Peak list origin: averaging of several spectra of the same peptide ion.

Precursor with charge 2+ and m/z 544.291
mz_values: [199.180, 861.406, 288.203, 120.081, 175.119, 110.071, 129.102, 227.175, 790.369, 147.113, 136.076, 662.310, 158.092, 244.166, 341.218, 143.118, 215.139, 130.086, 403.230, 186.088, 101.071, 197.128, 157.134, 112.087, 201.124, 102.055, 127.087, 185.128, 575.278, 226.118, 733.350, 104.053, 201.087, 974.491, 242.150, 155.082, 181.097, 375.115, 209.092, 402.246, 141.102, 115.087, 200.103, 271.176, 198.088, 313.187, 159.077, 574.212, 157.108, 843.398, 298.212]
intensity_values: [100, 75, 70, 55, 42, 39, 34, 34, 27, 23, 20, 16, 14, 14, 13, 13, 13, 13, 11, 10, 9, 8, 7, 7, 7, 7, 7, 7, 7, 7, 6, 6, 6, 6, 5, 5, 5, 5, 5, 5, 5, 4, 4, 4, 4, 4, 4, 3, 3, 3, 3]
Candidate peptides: {"IIAGASGDDIR": "99%"}
Mods: none | Elemental formula: C45H78N14O17 | Cleavages seen: 9 of 10 | From protein: Cell division ATP-binding protein FtsE (ftsE, P0A9R7) | Location: 105-115 | Residues the ladder does not order: G7-D8
Ions assigned: 175.12 y(1); 288.20 y(2); 403.23 y(3); 575.28 y(5); 662.31 y(6); 733.35 y(7); 790.37 y(8); 861.41 y(9); 974.49 y(10); 227.18 b(2); 298.21 b(3); 157.11 y(1)-H2O; 158.09 y(1)-NH3; 271.18 y(2)-NH3; 843.40 y(9)-H2O; 199.18 a(2); 157.13 internal IA-CO; 159.08 internal AS; 185.13 internal IA; 200.10 internal AGA; 242.15 internal IAG; 313.19 internal IAGA; 375.12 internal SGDD; 112.09 immonium R-NH3

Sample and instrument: The sample material stems from Escherichia coli. Fragmentation method: HCD.